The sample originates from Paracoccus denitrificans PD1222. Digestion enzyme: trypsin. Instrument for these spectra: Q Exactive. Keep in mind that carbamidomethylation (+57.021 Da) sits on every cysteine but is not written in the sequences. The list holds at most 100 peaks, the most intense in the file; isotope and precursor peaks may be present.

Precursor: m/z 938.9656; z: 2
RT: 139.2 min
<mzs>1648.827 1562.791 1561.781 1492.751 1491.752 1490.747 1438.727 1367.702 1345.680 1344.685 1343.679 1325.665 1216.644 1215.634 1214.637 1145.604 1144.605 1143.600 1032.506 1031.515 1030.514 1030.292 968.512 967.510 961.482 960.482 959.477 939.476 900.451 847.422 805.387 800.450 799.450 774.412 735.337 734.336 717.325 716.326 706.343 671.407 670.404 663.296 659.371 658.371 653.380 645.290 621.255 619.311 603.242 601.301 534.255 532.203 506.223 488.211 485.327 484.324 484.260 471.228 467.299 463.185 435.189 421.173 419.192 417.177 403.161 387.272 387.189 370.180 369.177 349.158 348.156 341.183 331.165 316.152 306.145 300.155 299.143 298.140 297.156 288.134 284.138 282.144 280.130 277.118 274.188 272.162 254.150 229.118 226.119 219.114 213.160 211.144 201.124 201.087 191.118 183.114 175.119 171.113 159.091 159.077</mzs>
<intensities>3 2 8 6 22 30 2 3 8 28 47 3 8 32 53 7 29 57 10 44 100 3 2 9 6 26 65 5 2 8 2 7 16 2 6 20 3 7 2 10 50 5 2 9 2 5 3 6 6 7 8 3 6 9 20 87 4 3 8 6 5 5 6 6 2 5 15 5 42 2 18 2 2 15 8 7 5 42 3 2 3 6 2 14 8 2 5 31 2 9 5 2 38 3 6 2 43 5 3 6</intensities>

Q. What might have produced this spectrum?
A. DLSAFEALACEWPLVR (confident, 99%)

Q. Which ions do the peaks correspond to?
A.
m/z 159.08: int SA
m/z 159.09: immonium W
m/z 175.12: y1
m/z 191.12: int AF-CO
m/z 201.09: int EA
m/z 201.12: a2
m/z 211.14: int PL
m/z 213.16: int LV
m/z 219.11: int AF
m/z 229.12: b2
m/z 254.15: int LSA-H2O
m/z 272.16: int LSA
m/z 274.19: y2
m/z 277.12: int FE
m/z 284.14: int WP
m/z 288.13: int SAF-H2O
m/z 298.14: b3-H2O
m/z 299.14: b3-H2O isotope
m/z 306.15: int SAF
m/z 316.15: b3
m/z 348.16: int AFE
m/z 349.16: int AFE isotope
m/z 369.18: b4-H2O
m/z 370.18: b4-H2O isotope
m/z 387.19: b4
m/z 387.27: y3
m/z 419.19: int AFEA
m/z 435.19: int SAFE
m/z 467.30: y4-NH3
m/z 484.32: y4
m/z 485.33: y4 isotope
m/z 534.26: b5
m/z 645.29: b6-H2O
m/z 653.38: y5-NH3
m/z 663.30: b6
m/z 670.40: y5
m/z 671.41: y5 isotope
m/z 706.34: a7
m/z 716.33: b7-H2O
m/z 717.33: b7-H2O isotope
m/z 734.34: b7
m/z 735.34: b7 isotope
m/z 799.45: y6
m/z 800.45: y6 isotope
m/z 847.42: b8
m/z 900.45: b9-H2O
m/z 959.48: y7
m/z 960.48: y7 isotope
m/z 961.48: y7 2nd isotope
m/z 1030.51: y8
m/z 1031.52: y8 isotope
m/z 1143.60: y9
m/z 1144.61: y9 isotope
m/z 1145.60: y9 2nd isotope
m/z 1214.64: y10
m/z 1215.63: y10 isotope
m/z 1216.64: y10 2nd isotope
m/z 1325.67: y11-H2O
m/z 1343.68: y11
m/z 1344.69: y11 isotope
m/z 1345.68: y11 2nd isotope
m/z 1490.75: y12
m/z 1491.75: y12 isotope
m/z 1492.75: y12 2nd isotope
m/z 1561.78: y13
m/z 1562.79: y13 isotope
m/z 1648.83: y14

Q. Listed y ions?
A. y1, y2, y3, y4, y5, y6, y7, y8, y9, y10, y11, y12, y13 and y14.

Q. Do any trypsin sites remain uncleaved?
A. No.